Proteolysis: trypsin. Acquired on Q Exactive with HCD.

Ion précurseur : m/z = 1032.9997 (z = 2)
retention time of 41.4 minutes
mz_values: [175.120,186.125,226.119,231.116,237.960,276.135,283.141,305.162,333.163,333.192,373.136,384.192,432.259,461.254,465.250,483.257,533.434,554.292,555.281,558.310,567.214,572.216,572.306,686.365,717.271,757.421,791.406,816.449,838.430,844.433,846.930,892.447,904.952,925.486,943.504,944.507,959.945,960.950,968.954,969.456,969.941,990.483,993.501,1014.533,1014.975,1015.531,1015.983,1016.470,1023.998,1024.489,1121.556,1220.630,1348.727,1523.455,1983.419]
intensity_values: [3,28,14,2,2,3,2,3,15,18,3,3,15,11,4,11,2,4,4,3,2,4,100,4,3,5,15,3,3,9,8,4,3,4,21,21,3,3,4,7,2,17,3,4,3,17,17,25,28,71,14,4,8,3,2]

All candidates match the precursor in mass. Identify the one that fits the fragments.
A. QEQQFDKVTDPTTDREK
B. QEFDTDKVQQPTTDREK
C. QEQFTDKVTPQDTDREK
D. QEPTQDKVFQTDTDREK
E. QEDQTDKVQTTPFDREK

Choice E (QEDQTDKVQTTPFDREK).

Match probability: 0.99
Peak assignments: b3 = 373.136 | y3 = 432.259 | b6 = 717.271 | y6 = 791.406 | y14-NH3++ = 838.430 | y14++ = 846.930 | y7 = 892.447 | b16++ = 959.945 | y8 = 993.501 | precursor-H2O++ = 1023.998 | precursor-NH3++ = 1024.489 | y9 = 1121.556 | y10 = 1220.630 | y11 = 1348.727